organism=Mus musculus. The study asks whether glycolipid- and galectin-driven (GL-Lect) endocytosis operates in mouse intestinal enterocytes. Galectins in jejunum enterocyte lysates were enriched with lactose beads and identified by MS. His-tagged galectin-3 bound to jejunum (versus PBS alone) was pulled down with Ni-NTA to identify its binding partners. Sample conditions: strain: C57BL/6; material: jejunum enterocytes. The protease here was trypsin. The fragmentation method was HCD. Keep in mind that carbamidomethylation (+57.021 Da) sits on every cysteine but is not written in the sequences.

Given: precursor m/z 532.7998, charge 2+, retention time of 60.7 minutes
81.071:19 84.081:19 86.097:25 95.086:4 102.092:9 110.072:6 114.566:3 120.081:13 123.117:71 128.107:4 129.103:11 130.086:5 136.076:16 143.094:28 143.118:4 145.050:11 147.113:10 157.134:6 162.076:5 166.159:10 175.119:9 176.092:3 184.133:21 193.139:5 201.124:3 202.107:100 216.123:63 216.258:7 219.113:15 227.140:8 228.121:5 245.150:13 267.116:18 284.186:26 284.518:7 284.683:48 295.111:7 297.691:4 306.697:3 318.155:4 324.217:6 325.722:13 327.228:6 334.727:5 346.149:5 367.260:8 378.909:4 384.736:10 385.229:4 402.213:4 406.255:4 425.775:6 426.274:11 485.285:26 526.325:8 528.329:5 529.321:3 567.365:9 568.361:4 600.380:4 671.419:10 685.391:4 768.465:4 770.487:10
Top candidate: YMVALQIAR
How sure: 90%
Close rivals: nothing close
Mods: none
Elemental formula: C48H81N13O12S
Error: +0.2 ppm
Backbone bonds with an ion: 4 of 8
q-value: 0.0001
Protein: Transcription elongation factor SPT6 (Supt6h, Q62383)
Location: 590-598
Organism: Mus musculus
Order taken from the database: Y1-M2, L5-A8
Peak labels: 86.097 Imm-L/I | 136.076 Imm-Y | 175.119 y1 | 267.116 a2 | 295.111 b2 | 600.380 y5 | 671.419 y6 | 770.487 y7